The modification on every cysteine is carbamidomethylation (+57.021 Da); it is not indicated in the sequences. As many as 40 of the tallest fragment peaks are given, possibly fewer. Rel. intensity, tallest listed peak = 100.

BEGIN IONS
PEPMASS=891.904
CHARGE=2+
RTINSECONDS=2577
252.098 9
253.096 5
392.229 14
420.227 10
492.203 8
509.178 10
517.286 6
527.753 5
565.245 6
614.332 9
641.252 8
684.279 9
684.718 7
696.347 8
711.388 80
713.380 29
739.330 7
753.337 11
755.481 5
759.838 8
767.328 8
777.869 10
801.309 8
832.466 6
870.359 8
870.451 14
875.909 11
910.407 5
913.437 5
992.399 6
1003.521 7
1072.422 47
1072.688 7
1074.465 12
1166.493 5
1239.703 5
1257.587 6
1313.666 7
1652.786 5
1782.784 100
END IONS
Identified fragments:
420.227  y3
517.286  y4
614.332  y5
684.279  b6
711.388  y6
870.359  b7
913.437  y8
1072.422  b9
1257.587  y11
What it could be:
1. CLHDGTWSDPPPLCK - very strong
Molecular formula: C77H115N21O24S2; Calculated mass: 1781.7865 Da; Backbone bonds with an ion: 7 of 14; Source protein: Beta-2-glycoprotein 1 (LOC116043043, A0A8C9YAD3); Measured neutral mass: 1781.793 Da; Order not fixed by the main ion series: C1-D4, G5-T6, S8-D9, L13-K15

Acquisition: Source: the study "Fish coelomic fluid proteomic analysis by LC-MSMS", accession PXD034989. The protein sample was treated with trypsin for digestion. The peptides were measured on timsTOF Pro.